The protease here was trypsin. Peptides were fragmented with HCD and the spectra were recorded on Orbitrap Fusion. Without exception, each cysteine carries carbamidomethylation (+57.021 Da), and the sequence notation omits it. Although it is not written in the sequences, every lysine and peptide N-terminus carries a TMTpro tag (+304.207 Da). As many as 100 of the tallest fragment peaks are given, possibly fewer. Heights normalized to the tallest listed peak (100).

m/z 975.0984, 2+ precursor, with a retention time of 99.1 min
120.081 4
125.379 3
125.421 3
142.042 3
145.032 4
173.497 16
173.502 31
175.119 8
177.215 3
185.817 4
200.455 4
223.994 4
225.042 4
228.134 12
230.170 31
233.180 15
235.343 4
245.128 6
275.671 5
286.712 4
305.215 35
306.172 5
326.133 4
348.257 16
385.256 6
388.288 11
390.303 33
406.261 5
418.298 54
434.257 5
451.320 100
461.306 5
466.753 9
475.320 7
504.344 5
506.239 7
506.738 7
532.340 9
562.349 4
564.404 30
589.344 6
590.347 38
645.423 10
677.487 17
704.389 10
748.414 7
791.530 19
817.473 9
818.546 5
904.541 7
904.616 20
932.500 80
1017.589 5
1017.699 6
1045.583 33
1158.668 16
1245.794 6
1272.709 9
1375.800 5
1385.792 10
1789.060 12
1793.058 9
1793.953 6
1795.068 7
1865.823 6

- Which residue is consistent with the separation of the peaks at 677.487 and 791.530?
  Here the gap is 114.043, a match for asparagine (N) with its residue mass of 114.043.

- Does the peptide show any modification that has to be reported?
  No, none.

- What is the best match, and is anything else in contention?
  1. IGDNLDILNLLK: 99%

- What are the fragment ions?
  228.134 is int(NL) | 305.215 is intact tag | 390.303 is a1 | 418.298 is b1 | 451.320 is y1 | 475.320 is b2 | 562.349 is a3 | 564.404 is y2 | 590.347 is b3 | 677.487 is y3 | 704.389 is b4 | 791.530 is y4 | 817.473 is b5 | 904.616 is y5 | 932.500 is b6 | 1017.589 is a7 | 1017.699 is y6 | 1045.583 is b7 | 1158.668 is b8 | 1272.709 is b9 | 1385.792 is b10

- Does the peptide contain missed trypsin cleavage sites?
  None.

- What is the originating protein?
  Uveal autoantigen with coiled-coil domains and ankyrin repeats (Uaca, A6J551), residues 244 to 255 (other genes whose proteins hold it: 1).